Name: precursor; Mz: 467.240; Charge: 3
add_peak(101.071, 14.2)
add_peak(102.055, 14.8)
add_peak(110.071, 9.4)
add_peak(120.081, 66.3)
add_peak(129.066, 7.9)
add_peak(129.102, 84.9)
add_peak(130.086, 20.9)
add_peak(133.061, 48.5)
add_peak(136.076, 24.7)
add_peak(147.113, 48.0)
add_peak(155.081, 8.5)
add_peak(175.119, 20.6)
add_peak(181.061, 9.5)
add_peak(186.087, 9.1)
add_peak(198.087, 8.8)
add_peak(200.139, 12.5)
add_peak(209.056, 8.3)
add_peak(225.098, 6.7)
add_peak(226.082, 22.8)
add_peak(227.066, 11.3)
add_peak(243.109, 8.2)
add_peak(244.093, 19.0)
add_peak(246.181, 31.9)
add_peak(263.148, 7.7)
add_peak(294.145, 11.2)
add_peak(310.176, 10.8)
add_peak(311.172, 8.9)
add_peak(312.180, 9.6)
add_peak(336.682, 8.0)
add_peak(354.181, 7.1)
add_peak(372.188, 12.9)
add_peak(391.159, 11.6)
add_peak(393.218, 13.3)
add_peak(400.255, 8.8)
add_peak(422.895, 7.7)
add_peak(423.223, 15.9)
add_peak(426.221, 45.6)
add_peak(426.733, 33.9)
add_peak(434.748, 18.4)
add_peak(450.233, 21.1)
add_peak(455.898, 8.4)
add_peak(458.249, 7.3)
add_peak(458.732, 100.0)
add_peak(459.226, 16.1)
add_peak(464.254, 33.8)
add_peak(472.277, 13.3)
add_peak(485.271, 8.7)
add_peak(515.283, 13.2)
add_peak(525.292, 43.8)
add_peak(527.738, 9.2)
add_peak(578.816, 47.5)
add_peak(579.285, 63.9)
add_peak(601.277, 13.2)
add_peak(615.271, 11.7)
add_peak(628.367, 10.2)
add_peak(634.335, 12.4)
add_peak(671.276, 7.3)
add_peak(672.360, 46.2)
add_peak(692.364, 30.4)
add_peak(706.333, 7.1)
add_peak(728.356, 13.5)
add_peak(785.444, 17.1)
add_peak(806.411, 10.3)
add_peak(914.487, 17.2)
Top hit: DQGGKEIFVNHR (0.99)
Chemical formula: C60H94N20O19 | Theoretical neutral mass: 1398.7004 Da | Intensity explained: 36% | Backbone bonds with an ion: 8 of 11 | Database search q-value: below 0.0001 | Measured neutral mass: 1398.698 Da | Residues the ladder does not order: D1-Q2, G3-K5
Fragment ions: 101.071 -> Imm-Q, 102.055 -> Imm-E, 110.071 -> Imm-H, 120.081 -> Imm-F, 175.119 -> y1, 226.082 -> b2-H2O, 227.066 -> b2-NH3, 244.093 -> b2, 263.148 -> y4²⁺, 312.180 -> y2, 336.682 -> y5²⁺, 372.188 -> int(GGKE), 393.218 -> y6²⁺, 426.221 -> y3, 525.292 -> y4, 578.816 -> y10²⁺, 615.271 -> b6, 634.335 -> y11-NH3²⁺, 672.360 -> y5, 728.356 -> b7, 785.444 -> y6, 914.487 -> y7
Likely co-fragmented peptide: QNLDAM[Oxidation]VK, 2+, precursor 467.74. Ions: 147.113 -> y1, 243.109 -> b2, 246.181 -> y2, 464.254 -> y4, 579.285 -> y5, 692.364 -> y6, 806.411 -> y7

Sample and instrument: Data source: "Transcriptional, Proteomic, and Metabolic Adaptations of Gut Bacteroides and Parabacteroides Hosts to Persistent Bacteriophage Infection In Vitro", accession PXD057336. Digested with trypsin. Spectra were recorded on Orbitrap Exploris 480 using HCD fragmentation.